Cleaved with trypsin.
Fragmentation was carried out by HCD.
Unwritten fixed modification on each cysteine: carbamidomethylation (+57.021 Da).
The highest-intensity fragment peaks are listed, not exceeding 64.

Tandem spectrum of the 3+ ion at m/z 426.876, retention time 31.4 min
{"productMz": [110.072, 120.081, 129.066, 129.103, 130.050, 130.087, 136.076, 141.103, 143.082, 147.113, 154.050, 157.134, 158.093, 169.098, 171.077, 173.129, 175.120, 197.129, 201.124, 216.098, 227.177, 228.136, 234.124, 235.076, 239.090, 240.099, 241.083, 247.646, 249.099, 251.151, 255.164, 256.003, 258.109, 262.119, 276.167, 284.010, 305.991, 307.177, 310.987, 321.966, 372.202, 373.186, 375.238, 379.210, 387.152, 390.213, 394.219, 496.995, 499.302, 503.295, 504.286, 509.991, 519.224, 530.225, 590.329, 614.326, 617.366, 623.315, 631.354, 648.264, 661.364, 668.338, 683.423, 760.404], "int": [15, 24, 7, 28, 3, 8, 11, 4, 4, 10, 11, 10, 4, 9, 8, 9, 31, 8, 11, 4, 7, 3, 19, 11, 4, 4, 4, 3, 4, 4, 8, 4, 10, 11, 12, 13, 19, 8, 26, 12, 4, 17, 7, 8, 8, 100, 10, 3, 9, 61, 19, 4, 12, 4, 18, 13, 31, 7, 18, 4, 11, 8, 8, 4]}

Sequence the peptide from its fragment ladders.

For precursor m/z 426.876 and charge 3+: neutral mass 1277.606 Da.

y series, C-terminal residue first, counted from water plus a proton (19.018):
y1 175.120: +156.102 = R
y2 276.167: +101.047 = T
y3 390.213: +114.046 = N
y4 503.295: +113.082 = L/I
y5 631.354: +128.059 = Q
y6 760.404: +129.050 = E
Final y -> MH+: 518.21 = a gap that this step does not resolve

b series from the N-terminal end, starting value H+ (1.007):
b2 262.119: +261.112 = a gap that could be F + N
b4 519.224: +257.105 = a gap that could be A + W, or E + Q
b5 648.264: +129.040 = E

Putting the steps together: <gap 261.112><gap 257.105>EQLNTR. This is not a full sequence. Any L could be I.

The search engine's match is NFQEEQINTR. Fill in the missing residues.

Gap 261.112 -> NF (261.111)
Gap 257.105 -> QE (257.101)
The peptide's calculated mass is 1277.600 Da.

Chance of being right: 99%
Peak assignments:
120.08 imm(F)
158.09 y(1)-NH3
175.12 y(1)
216.10 NT internal
228.14 IN internal
234.12 a(2)
240.10 QE-H2O internal
258.11 QE internal
262.12 b(2)
276.17 y(2)
307.18 y(5)-H2O^2
372.20 y(3)-H2O
373.19 y(3)-NH3
387.15 QEE internal
390.21 y(3)
503.30 y(4)
519.22 b(4)
614.33 y(5)-NH3
631.35 y(5)
648.26 b(5)
760.40 y(6)